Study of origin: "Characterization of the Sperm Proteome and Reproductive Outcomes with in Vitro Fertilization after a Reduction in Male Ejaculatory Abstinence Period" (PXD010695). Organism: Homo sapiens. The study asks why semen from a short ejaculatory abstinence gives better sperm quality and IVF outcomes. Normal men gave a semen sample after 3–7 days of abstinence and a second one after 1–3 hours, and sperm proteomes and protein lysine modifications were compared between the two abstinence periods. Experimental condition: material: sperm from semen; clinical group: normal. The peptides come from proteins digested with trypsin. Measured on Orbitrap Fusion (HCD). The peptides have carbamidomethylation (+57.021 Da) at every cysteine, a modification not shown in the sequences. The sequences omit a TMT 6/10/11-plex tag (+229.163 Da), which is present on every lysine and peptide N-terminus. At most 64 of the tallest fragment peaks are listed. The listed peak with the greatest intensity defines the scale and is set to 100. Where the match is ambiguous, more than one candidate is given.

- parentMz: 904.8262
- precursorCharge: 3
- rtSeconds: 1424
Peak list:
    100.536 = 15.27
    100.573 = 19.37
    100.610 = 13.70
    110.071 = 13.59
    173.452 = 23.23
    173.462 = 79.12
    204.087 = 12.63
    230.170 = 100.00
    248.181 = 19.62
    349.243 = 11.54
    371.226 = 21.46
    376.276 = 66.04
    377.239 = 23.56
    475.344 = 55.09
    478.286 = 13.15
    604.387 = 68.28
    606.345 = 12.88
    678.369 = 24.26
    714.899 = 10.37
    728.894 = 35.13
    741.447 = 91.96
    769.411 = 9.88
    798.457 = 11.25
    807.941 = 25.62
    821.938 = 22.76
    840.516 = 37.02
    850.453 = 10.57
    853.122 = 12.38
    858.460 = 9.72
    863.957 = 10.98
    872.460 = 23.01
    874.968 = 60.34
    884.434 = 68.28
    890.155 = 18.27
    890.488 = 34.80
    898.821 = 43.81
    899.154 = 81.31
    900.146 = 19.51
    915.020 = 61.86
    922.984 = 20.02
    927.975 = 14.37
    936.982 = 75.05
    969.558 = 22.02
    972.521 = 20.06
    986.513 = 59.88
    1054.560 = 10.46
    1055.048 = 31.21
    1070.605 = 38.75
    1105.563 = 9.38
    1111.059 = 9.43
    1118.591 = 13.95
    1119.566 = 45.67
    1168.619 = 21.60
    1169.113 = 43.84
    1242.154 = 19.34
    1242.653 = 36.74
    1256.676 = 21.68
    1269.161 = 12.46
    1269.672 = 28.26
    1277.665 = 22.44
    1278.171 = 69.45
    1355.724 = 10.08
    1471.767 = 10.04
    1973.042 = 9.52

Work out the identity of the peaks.
376.276 y_1 +K, 475.344 y_2 +V, 604.387 y_3 +E, 741.447 y_4 +H, 371.226 y_4++, 840.516 y_5 +V, 969.558 y_6 +E, 1070.605 y_7 +T, 1256.676 y_8 +W, 1471.767 y_10 +NT, 915.020 y_11++ +K, 1168.619 y_15++, 377.239 b_1 +F, 478.286 b_2 +T, 606.345 b_3 +Q, 769.411 b_4 +Y, 884.434 b_5 +D, 1355.724 b_7 +KN, 678.369 b_7++, 728.894 b_8++ +T, 821.938 b_9++ +W, 872.460 b_10++ +T, 936.982 b_11++ +E, 986.513 b_12++ +V, 1055.048 b_13++ +H, 1119.566 b_14++ +E, 927.975 b_11-H2O++, 1111.059 b_14-NH3++, 349.243 a_1, 898.821 precursor-H2O+++, 899.154 precursor-NH3+++, 110.071 imm(H), 230.170 intact tag, 1169.113 y_15++ iso1

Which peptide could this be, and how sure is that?
FTQYDKNTWTEVHEVK
Estimated confidence: 99%